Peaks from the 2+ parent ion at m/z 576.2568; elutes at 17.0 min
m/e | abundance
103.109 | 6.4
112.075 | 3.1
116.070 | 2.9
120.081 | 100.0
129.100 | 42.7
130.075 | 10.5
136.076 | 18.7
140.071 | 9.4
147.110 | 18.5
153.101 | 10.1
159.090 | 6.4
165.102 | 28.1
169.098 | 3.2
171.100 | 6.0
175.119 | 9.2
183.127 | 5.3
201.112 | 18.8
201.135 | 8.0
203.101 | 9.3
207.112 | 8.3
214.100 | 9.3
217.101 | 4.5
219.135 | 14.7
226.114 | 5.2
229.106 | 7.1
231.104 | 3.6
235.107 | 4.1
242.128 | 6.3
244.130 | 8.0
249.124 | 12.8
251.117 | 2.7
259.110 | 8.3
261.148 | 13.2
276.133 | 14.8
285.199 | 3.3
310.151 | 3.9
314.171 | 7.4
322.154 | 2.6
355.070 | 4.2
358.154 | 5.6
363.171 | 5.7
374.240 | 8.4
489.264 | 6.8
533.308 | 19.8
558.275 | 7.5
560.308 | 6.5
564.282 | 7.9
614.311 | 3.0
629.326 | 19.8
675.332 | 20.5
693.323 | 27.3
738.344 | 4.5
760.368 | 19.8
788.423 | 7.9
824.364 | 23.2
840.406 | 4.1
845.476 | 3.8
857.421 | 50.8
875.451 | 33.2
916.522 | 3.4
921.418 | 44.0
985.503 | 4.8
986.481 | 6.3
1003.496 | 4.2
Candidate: ETPMEEIM(ox)R (99%)
Modified residues: oxidation on M8 | Molecular formula: C46H78N12O18S2 | Calculated monoisotopic mass: 1150.4998 Da | Intensity explained: 26% | Bonds covered: 6 of 8
Peak annotations: 175.119: y1+ | 322.154: y2+ | 564.282: y4+ | 693.323: y5+ | 824.364: y6+ | 921.418: y7+ | 629.326: y5-CH4SO+ | 760.368: y6-CH4SO+ | 857.421: y7-CH4SO+ | 203.101: a2+

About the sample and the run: Proteins were proteolysed with trypsin.